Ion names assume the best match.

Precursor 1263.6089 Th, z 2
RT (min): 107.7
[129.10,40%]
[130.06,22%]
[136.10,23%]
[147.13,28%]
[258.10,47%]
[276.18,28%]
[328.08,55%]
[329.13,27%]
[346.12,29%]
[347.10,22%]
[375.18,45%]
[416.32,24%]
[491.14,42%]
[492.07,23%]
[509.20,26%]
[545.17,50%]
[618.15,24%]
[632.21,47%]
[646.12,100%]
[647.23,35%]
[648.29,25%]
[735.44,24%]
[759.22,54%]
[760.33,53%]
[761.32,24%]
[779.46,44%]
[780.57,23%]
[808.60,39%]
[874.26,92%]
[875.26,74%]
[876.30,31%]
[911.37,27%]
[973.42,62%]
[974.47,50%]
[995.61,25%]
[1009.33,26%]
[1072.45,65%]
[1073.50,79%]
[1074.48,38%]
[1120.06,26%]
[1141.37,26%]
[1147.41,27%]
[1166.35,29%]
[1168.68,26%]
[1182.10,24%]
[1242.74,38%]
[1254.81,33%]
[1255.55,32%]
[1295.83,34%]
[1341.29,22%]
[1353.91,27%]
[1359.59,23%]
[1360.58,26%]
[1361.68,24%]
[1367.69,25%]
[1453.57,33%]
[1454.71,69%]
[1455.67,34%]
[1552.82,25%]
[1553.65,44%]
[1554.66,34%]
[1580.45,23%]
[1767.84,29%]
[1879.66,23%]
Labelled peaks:
y1-H2O: 129.10
imm Y: 136.10
y1: 147.13
y2: 276.18
y3: 375.18
y5: 545.17
y6: 632.21
y7: 779.46
y7 13C: 780.57
y18++: 1009.33
b9: 1073.50
b9 13C: 1074.48
y20++: 1141.37
y10: 1166.35
prec-H2O++: 1254.81
prec-NH3++: 1255.55
y11: 1295.83
b12: 1360.58
b12 13C: 1361.68
y13: 1453.57
y14: 1552.82
y17: 1879.66
Possible identities: {"[Carbamyl]-AMTYHLDVVSAEQQMFSGLVEK": "75%"}
Precursor neutral mass: 2525.203 Da

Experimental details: Enzyme: trypsin. The instrument was Orbitrap Fusion, and the fragmentation method was HCD. Expect fragment mass errors of up to 0.5 m/z.